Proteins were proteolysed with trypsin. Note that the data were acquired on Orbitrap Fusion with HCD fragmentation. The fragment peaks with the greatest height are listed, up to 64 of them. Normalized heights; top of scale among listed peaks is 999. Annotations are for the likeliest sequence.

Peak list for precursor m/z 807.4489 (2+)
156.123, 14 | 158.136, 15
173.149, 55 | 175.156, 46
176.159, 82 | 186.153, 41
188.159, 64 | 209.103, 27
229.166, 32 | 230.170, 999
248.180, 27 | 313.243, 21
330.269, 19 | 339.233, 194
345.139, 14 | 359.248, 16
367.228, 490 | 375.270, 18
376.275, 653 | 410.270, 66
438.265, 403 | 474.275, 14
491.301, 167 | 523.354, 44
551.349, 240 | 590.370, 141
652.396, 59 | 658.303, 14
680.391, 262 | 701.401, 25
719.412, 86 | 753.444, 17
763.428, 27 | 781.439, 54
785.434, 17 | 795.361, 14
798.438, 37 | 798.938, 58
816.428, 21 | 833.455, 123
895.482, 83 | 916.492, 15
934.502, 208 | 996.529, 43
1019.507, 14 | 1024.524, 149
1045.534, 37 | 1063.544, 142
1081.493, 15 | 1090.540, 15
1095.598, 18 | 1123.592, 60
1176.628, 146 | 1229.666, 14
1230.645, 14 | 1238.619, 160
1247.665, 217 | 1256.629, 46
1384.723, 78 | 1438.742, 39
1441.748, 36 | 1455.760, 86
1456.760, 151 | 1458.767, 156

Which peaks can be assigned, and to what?
376.275 y1 +K(tmt), 491.301 y2 +D, 590.370 y3 +V, 719.412 y4 +E, 833.455 y5 +N, 934.502 y6 +T, 1063.544 y7 +E, 1176.628 y8 +L, 1247.665 y9 +A, 367.228 b1 +(tmt)-H, 438.265 b2 +A, 551.349 b3 +L, 680.391 b4 +E, 781.439 b5 +T, 895.482 b6 +N, 1024.524 b7 +E, 1123.592 b8 +V, 1238.619 b9 +D, 359.248 y1-NH3, 474.275 y2-NH3, 701.401 y4-H2O, 816.428 y5-NH3, 916.492 y6-H2O, 1045.534 y7-H2O, 1229.666 y9-H2O, 1230.645 y9-NH3, 763.428 b5-H2O, 339.233 a1, 410.270 a2, 523.354 a3, 652.396 a4, 753.444 a5, 996.529 a7, 1095.598 a8, 798.438 p-H2O^2, 798.938 p-NH3^2, 345.139 int(ETN), 230.170 intact tag

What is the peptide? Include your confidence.
- (tmt)-HALETNEVDK(tmt) (0.99)

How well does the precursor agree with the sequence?
m/z (calc) = 807.4486; error = +0.4 ppm.

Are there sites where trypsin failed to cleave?
Missed cleavages: none.